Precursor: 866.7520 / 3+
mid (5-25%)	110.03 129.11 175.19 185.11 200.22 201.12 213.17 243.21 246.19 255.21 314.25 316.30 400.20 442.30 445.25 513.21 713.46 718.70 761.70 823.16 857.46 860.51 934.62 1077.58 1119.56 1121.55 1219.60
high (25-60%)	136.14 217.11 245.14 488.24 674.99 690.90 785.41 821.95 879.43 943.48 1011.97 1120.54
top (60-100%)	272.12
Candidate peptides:
1. MIAEMHQDFDALNILRPDSEPR	99%
PTMs: none | Chemical formula: C111H176N32O36S2 | Monoisotopic mass: 2597.2366 Da | Share of listed intensity explained: 69% | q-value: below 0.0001 | Measured neutral mass: 2597.234 Da
Peak labels:
mz,ion
110.03,Imm-H
175.19,y1
201.12,y3²⁺
217.11,a2
245.14,b2
255.21,y2-NH3
272.12,y2
316.30,b3
445.25,b4
488.24,y4
674.99,y17³⁺
690.90,y12²⁺
713.46,b6
718.70,y18³⁺
761.70,y19³⁺
785.41,y20³⁺
821.95,y14²⁺
879.43,y15²⁺
934.62,y16-H2O²⁺
943.48,y16²⁺
1011.97,y17²⁺
1077.58,y18²⁺

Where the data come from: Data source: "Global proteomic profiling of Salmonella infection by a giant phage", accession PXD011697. Sample conditions: organism: Salmonella enterica serovar Typhimurium; material: cells; medium: M9CA medium with glucose. Enzymatic digestion was performed using trypsin. What were the spectra measured on? Orbitrap Fusion Lumos. Expect fragment mass errors of up to 0.5 m/z.